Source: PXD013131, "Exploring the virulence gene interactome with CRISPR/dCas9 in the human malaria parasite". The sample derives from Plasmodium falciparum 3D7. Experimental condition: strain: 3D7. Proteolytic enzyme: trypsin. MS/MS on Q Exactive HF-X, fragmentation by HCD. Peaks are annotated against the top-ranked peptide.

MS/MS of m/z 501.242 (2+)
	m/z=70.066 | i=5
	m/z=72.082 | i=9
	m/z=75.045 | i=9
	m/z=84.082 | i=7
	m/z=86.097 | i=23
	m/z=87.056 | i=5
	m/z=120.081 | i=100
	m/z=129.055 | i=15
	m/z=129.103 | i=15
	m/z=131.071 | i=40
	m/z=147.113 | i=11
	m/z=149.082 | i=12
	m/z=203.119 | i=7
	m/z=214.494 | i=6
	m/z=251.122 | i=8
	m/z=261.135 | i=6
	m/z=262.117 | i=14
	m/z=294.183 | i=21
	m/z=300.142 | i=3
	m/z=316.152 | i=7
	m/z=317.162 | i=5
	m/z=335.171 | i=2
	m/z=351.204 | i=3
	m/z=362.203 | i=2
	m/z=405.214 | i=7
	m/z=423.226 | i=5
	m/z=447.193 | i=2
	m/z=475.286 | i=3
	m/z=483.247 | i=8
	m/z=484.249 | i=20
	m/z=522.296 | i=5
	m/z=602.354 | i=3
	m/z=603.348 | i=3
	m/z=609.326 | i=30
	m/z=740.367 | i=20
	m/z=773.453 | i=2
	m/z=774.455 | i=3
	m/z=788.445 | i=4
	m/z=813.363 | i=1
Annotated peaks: 147.113 y(1) +K | 294.183 y(2) +F | 423.226 y(3) +E | 522.296 y(4) +V | 609.326 y(5) +S | 740.367 y(6) +M | 262.117 b(3) +GGF | 129.103 y(1)-18 | 405.214 y(3)-18 | 87.056 a(2) | 316.152 int(SVE) | 447.193 int(MSVE) | 72.082 Imm-V | 84.082 Imm-K-17 | 120.081 Imm-F
Top hit: GGFMSVEFK
Reliability: very high
Other possibilities: none
Chemical formula: C46H68N10O13S | Protein match: Cell division cycle protein 48 homologue, putative (PF3D7_0619400, C6KT34) | Residues: 160-168 | Taxon: Plasmodium falciparum